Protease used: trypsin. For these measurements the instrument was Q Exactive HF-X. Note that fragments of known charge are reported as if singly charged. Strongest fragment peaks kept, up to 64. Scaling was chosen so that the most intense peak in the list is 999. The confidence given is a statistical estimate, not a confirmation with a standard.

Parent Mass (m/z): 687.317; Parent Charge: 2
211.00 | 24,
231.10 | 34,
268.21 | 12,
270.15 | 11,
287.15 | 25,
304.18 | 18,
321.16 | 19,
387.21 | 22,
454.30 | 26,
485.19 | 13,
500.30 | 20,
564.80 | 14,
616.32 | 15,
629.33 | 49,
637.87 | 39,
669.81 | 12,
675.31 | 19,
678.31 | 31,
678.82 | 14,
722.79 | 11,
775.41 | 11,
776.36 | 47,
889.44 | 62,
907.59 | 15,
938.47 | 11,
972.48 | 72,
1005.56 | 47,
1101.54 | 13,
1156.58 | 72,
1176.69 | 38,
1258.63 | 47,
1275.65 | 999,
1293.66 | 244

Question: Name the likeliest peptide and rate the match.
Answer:
- FRT(+79.97)ITSSYYR (secure, 99%)

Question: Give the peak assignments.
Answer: b2-NH3 at 287.15 | b2 at 304.18 | y2-NH3 at 321.16 | b3-H3PO4 at 387.21 | b3 at 485.19 | b4-H3PO4 at 500.30 | y9-H3PO4 2+ at 564.80 | y5 at 675.31 | parent-H2O 2+ at 678.31 | b7-H3PO4 at 775.41 | y6 at 776.36 | y7 at 889.44 | b8-H3PO4 at 938.47 | y8-H3PO4 at 972.48 | b9-H3PO4 at 1101.54

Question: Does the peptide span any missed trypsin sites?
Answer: The peptide has 1, after R2.

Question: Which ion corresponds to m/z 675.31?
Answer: The m/z 675.31 peak is y5, meaning the last 5 residues (SSYYR), charge 1+.

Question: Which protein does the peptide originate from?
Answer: Ras-related protein Rab-1A (RAB1A, P62820), residues 73 to 82 (shared; other genes: 1).